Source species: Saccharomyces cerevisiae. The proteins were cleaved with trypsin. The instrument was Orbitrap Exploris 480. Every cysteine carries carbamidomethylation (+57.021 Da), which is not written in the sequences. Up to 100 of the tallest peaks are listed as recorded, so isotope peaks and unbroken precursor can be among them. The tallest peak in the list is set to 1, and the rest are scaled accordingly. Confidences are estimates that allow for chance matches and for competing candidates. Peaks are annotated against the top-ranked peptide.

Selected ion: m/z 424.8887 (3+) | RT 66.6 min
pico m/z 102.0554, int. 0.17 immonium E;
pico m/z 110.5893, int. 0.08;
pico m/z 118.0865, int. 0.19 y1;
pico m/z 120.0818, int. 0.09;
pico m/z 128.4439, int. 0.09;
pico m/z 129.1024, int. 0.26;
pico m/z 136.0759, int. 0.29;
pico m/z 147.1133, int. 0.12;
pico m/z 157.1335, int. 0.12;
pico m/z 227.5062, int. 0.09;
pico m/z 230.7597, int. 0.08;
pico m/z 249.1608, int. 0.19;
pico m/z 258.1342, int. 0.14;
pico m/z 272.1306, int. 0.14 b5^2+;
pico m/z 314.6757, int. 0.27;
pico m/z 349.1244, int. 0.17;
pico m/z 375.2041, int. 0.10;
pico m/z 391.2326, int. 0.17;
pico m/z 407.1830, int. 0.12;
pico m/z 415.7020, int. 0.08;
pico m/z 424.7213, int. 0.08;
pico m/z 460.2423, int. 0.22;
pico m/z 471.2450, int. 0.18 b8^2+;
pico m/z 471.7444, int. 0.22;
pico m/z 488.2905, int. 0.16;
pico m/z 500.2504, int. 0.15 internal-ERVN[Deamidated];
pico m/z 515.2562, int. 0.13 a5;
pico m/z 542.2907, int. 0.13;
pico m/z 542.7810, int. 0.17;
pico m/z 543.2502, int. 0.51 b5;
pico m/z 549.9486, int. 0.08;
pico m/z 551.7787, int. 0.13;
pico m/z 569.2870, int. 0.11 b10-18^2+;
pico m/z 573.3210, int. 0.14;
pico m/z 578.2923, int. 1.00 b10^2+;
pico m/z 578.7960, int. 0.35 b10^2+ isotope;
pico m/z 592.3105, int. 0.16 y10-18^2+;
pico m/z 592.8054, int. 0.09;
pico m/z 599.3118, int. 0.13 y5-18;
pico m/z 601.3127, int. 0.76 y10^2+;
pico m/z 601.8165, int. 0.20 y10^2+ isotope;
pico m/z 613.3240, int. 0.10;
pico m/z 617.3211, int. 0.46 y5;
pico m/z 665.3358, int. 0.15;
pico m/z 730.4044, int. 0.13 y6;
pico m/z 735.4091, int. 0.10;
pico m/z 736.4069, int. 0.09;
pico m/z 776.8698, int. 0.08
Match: AGREELERVN[Deamidated]V (probable)
PTMs: deamidation on N10
Formula: C52H89N17O20
Precursor mass error: -2.1 ppm
Explained intensity: 52%